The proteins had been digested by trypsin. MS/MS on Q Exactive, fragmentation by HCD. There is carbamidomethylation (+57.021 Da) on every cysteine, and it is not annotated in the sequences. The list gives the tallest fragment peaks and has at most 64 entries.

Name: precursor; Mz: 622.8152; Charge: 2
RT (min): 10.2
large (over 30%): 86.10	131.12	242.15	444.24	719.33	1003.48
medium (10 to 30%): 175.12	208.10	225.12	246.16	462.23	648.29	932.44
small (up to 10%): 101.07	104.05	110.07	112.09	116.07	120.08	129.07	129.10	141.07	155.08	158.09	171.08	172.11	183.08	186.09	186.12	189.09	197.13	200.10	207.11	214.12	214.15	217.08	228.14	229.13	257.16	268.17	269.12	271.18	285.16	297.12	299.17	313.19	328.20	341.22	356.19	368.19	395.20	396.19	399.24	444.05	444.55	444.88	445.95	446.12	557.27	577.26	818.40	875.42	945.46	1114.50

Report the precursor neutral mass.
In daltons, 1243.616, from (m/z − 1.00728) × 2.

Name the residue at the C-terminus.
Residue: arginine (R).

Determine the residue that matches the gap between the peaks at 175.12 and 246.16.
The gap amounts to 71.04; the matching residue is alanine (A) at residue mass 71.04.

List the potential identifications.
LQAGGVAADSEAR
Posterior probability: 0.99

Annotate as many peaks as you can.
y1+ (175.12), y2+ (246.16), y4+ (462.23), y5+ (577.26), y6+ (648.29), y7+ (719.33), y8+ (818.40), y9+ (875.42), y10+ (932.44), y11+ (1003.48), b2+ (242.15), b3+ (313.19), y1-NH3+ (158.09), y2-NH3+ (229.13), y12-H2O++ (557.27), b2-NH3+ (225.12), a2+ (214.15), internal-AG (129.07), internal-QA-CO (172.11), internal-AGG (186.09), internal-SE-CO (189.09), internal-QA (200.10), internal-GGV (214.12), internal-SE (217.08), internal-GVA (228.14), internal-AGGV (285.16), internal-GVAA (299.17), imm L/I (86.10), imm Q (101.07), imm R-NH3 (112.09)

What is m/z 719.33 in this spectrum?
m/z 719.33 is labelled y7+, which refers to the last 7 residues (AADSEAR), charge 1+.